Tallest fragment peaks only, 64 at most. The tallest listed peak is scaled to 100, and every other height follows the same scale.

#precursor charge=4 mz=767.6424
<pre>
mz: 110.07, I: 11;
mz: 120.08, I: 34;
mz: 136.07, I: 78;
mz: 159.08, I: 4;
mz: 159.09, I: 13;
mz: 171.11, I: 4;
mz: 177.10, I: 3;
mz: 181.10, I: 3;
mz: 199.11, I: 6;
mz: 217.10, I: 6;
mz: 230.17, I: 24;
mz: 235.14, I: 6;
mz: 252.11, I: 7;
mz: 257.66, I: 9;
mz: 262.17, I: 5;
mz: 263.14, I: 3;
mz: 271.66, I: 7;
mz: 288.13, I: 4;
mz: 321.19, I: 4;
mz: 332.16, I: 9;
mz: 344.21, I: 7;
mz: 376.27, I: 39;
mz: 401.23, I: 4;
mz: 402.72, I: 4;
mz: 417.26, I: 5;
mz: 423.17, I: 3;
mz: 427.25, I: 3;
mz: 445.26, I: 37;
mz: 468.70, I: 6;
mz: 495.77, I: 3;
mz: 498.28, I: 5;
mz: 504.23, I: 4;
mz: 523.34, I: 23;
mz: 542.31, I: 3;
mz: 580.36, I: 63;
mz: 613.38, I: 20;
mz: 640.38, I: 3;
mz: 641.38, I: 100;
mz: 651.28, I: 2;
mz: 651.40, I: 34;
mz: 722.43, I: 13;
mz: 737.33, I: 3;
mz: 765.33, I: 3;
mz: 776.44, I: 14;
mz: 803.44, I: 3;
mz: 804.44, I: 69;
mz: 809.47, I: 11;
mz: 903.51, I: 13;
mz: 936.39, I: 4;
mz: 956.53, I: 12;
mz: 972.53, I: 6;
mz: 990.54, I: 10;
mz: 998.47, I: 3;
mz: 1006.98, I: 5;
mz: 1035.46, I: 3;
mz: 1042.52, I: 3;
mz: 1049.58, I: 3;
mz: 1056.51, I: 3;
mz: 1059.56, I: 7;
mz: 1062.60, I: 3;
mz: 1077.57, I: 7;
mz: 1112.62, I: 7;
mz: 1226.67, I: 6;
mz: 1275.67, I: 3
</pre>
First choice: [TMT6plex]-NTPVYVSSPTWENHNGVFSAAGFK[TMT6plex]
Estimated confidence: confident, 99%
Modifications: a TMT 6/10/11-plex tag on the N-terminus and a TMT 6/10/11-plex tag on K24; Chemical formula: C135[13C]8H209N33[15N]2O40; Precursor error: -6.5 ppm; Backbone bonds with an ion: 19 of 23; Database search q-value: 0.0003; Residues the ladder does not order: P9-T10, W11-H14
Annotated peaks: {"110.07": "H immonium", "120.08": "F immonium", "136.07": "Y immonium", "159.08": "int. SA", "159.09": "W immonium", "171.11": "int. TP-CO", "181.10": "int. TP-H2O", "199.11": "int. TP", "230.17": "cleaved tag", "235.14": "int. VY-CO", "252.11": "int. NH", "262.17": "y2^2+", "263.14": "int. VY", "288.13": "int. TW", "344.21": "b1", "376.27": "y1", "417.26": "a2", "423.17": "int. NHNG", "427.25": "b2-H2O", "445.26": "b2", "523.34": "y2", "542.31": "b3", "580.36": "y3", "613.38": "a4", "641.38": "b4", "651.40": "y4", "722.43": "y5", "765.33": "int. PTWENH", "776.44": "a5", "804.44": "b5", "809.47": "y6", "903.51": "b6", "956.53": "y7", "972.53": "b7-H2O", "990.54": "b7", "998.47": "b16-NH3^2+", "1006.98": "b16^2+", "1049.58": "a8", "1056.51": "b17^2+", "1059.56": "b8-H2O", "1077.57": "b8", "1112.62": "y9", "1226.67": "y10", "1275.67": "b10"}

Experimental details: Protease for the digest: trypsin. Dissociation method: HCD.